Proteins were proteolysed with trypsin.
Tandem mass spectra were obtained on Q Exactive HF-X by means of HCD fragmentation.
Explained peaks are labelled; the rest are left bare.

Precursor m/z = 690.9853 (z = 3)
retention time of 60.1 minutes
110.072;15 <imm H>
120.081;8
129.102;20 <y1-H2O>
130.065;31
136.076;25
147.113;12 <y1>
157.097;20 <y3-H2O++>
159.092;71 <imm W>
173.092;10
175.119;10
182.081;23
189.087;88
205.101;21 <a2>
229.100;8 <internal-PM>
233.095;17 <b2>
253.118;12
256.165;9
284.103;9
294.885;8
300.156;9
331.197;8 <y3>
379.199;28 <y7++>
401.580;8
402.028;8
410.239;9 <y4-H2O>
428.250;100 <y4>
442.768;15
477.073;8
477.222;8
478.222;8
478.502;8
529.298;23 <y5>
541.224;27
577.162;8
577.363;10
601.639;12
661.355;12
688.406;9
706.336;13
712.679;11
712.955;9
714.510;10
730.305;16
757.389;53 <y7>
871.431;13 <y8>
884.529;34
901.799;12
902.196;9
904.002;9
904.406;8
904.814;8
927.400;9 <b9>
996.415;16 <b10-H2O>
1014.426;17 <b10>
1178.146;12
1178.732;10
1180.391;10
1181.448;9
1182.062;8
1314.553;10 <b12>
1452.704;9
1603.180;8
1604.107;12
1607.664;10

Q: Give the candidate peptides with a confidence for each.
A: TMITHNDGGSWNPMTPPSK
Confidence: 99%
Lower-ranked matches: n/a

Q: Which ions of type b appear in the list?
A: b2, b9, b10 and b12.

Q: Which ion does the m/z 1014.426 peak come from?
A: The peak at m/z 1014.426 is b10: the first 10 residues (TMITHNDGGS), charge 1+.

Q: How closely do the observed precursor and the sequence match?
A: Error in ppm: +2.0 (calculated m/z 690.9839).

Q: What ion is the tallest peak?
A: The signal at m/z 428.250 corresponds to y4, namely the last 4 residues (PPSK), charge 1+.